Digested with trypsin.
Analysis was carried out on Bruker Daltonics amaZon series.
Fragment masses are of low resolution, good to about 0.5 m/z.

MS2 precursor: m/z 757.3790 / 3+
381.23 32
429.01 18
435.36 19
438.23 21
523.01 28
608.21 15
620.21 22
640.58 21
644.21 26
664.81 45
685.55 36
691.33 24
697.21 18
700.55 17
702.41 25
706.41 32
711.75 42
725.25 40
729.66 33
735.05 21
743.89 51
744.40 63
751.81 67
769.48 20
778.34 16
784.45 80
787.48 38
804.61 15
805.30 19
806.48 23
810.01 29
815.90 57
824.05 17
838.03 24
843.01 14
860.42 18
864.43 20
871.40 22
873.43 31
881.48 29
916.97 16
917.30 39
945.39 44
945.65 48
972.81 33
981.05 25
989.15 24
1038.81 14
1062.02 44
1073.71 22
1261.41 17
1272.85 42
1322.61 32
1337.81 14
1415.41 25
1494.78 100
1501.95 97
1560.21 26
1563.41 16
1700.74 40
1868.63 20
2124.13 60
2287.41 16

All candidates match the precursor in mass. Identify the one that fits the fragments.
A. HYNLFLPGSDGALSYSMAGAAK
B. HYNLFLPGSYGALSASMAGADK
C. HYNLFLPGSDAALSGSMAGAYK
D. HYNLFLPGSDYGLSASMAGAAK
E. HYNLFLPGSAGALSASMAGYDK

C fits best.

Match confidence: near certain
Fragment annotation:
ion	m/z
y8	784.45
prec-18(3+)	751.81
b21	2124.13
b16(2+)	815.90
b14(2+)	743.89
b19(2+)	945.65
y14(2+)	664.81
b18(2+)	917.30
y3	381.23
b17(2+)	881.48
b12(2+)	644.21
b20(2+)	981.05
b13-18(2+)	691.33
y9	871.40
y4	438.23
b14-18(2+)	735.05
y6	640.58
b13(2+)	700.55
b11(2+)	608.21